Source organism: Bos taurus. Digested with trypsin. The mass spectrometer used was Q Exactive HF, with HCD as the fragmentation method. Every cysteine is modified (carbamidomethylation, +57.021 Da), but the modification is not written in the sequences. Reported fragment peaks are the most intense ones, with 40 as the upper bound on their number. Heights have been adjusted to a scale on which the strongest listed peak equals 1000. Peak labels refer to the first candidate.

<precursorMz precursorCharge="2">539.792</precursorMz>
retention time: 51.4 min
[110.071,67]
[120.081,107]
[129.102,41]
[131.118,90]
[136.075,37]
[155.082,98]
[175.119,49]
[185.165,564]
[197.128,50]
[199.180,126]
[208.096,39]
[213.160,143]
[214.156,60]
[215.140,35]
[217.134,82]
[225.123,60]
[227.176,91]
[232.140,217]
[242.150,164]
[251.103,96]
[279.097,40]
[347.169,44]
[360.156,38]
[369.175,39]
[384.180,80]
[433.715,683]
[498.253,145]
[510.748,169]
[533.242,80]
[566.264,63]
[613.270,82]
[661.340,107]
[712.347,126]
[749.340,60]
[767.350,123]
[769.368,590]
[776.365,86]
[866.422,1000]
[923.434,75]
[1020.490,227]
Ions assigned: 155.082 = int. PG; 185.165 = a2; 213.160 = b2; 712.347 = y7; 769.368 = y8; 866.422 = y9
Possible sequences:
1. VLPGVDALSSV with a sodium ion in place of a proton (+21.982 Da); the site is not settled - toss-up, 40%
2. none of these - toss-up, 60%